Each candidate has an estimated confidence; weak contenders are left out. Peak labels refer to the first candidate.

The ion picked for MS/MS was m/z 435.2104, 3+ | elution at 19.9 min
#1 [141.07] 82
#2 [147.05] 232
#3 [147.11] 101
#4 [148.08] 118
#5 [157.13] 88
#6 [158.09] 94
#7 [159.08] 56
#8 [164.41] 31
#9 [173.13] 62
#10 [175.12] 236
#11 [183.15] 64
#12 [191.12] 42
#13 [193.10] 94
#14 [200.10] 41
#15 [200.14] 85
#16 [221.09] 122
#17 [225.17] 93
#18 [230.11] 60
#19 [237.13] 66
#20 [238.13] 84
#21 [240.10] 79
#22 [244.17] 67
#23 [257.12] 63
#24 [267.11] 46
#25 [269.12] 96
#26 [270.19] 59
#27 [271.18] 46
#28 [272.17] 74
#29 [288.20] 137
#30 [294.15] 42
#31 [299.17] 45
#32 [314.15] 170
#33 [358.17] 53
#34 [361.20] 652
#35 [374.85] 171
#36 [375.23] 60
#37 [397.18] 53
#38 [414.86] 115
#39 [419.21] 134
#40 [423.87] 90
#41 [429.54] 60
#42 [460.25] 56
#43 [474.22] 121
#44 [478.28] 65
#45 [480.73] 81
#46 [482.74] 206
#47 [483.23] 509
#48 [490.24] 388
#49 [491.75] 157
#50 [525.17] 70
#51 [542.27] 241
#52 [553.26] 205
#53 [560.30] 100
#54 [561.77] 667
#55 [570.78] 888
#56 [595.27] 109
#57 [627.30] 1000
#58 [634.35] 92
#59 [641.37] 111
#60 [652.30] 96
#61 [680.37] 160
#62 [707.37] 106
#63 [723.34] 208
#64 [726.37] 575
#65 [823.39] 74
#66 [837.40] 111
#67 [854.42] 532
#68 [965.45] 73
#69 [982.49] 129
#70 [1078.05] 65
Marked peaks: 175.12 -> y1, 361.20 -> y2, 490.24 -> y3, 627.30 -> y4, 314.15 -> y4^2, 726.37 -> y5, 854.42 -> y6, 982.49 -> y7, 491.75 -> y7^2, 542.27 -> y8^2, 570.78 -> y9^2, 221.09 -> b2, 158.09 -> y1-NH3, 837.40 -> y6-NH3, 419.21 -> y6-NH3^2, 965.45 -> y7-NH3, 482.74 -> y7-H2O^2, 483.23 -> y7-NH3^2, 561.77 -> y9-H2O^2, 193.10 -> a2, 429.54 -> precursor-NH3^3, 141.07 -> internal-GT-H2O, 159.08 -> internal-GT, 230.11 -> internal-TQ, 237.13 -> internal-VH, 257.12 -> internal-QQ
Possible peptides:
1) YGTQQVHEWR (confident, 99%)
Monoisotopic mass: 1302.6105 Da; Error: -0.9 ppm; Explained intensity: 65%; Bonds covered: 9 of 9; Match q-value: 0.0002; Protein match: 2,3-bisphosphoglycerate-dependent phosphoglycerate mutase 2 (gpmA2, F4I8M8); Location: 207-216; Neutral mass: 1302.609 Da

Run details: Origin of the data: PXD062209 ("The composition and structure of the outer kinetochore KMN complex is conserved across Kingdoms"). The sample comes from Arabidopsis thaliana. Arabidopsis cell cultures expressing GSrhino-tagged baits; GSrhino affinity pull-down, on-bead tryptic digestion; LC-MS/MS on Q Exactive; NSAF-based filtering against a control AP-MS dataset. Experimental condition: material: cell suspension culture; extract: GSrhino affinity purification, on-bead digest. Digest: trypsin. Which instrument? Q Exactive.